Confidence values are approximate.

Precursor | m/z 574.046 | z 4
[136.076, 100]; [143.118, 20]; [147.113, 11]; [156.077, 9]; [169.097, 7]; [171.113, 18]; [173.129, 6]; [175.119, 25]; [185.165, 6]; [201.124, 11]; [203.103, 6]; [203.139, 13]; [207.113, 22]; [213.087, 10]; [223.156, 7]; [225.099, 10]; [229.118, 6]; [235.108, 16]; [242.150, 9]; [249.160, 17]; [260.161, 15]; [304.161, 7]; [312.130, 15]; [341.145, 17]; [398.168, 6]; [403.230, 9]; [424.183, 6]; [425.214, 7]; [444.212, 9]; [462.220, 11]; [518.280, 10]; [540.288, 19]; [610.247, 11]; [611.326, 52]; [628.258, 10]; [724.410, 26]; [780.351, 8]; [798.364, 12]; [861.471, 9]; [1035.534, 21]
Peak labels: 136.08 -> imm. Y, 611.33 -> y5, 724.41 -> y6, 175.12 -> y1, 207.11 -> internal AY-CO, 1035.53 -> y9, 143.12 -> internal GL-CO, 540.29 -> y4, 171.11 -> internal GL, 341.15 -> b3, 235.11 -> internal AY, 312.13 -> internal SSH, 798.36 -> b8, 201.12 -> internal LS, 610.25 -> b6-H2O, 628.26 -> b6, 213.09 -> b2, 225.10 -> internal SH, 242.15 -> internal GLA, 861.47 -> y7, 403.23 -> y3, 780.35 -> b8-H2O, 304.16 -> y2, 425.21 -> internal LSSH, 424.18 -> b4-H2O, 173.13 -> internal LS-CO, 229.12 -> internal VE
Possible identities:
  PDQTEGLGLAYLSSHIAHVER	almost certain, 99%
Elemental formula: C100H157N29O33
Monoisotopic mass: 2292.1499 Da
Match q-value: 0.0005
Protein: Gelsolin (GSN, Q28372)
Residues: 348-368
Organism: Equus caballus
Cleavage: one end was not made by the enzyme
Order taken from the database: P1-D2, T4-G6, L7-G8, L9-L12

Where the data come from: The sample material stems from Equus caballus. Synovial fluid treated with hyaluronidase, low-abundance proteins enriched with ProteoMiner beads, on-bead trypsin digestion with RapiGest; nano-LC C18 2 h gradient, Q Exactive HF positive DDA top12 HCD; Progenesis QI label-free quantification. Sample details: material: synovial fluid; health: healthy; collection: post mortem, abattoir; extract: ProteoMiner low-abundance protein enrichment, on-bead tryptic digest. Protein cleavage by trypsin.